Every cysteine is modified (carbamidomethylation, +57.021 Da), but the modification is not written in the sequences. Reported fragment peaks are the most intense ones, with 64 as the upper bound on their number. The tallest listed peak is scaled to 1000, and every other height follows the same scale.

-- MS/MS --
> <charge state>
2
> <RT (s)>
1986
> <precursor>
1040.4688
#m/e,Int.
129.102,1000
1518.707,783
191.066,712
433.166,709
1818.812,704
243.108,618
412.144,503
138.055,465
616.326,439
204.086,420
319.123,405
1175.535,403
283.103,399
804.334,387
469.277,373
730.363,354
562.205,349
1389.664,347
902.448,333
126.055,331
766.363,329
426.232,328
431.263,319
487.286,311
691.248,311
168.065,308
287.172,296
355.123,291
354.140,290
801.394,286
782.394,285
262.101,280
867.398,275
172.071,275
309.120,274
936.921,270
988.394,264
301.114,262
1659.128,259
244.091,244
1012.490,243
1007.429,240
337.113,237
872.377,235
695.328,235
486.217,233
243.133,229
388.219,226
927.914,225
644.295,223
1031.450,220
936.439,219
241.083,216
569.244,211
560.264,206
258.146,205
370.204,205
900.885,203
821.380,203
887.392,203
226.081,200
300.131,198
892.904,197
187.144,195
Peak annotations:
1518.707 → b15
191.066 → y2
433.166 → y5
1818.812 → b18
243.108 → internal NGA
616.326 → b6
319.123 → y4
1175.535 → b12
804.334 → y8
469.277 → b5-H2O
730.363 → b7
562.205 → y6
1389.664 → b14
902.448 → b9
487.286 → b5
691.248 → y7
287.172 → b3
801.394 → b8
262.101 → y3
172.071 → internal NG
936.921 → b19-NH3++
301.114 → y4-H2O
244.091 → y3-H2O
695.328 → b14++
486.217 → internal LEEN
243.133 → internal LE
388.219 → b4
1031.450 → precursor-H2O++
936.439 → b19-H2O++
370.204 → b4-H2O
Likeliest peptide: ASKTVENATSGETLEENGAGD (0.99)
Modified residues: none
Chemical formula: C82H134N24O39
Calculated mass: 2078.9240 Da
Precursor mass error: -0.5 ppm
Explained intensity: 52%
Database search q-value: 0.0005
Protein's organism: Mus musculus

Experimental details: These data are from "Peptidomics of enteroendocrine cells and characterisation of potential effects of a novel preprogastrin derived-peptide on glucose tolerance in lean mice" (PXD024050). Species sampled: Mus musculus. Note that the peptides were measured with no protease digestion. Instrument | Q Exactive.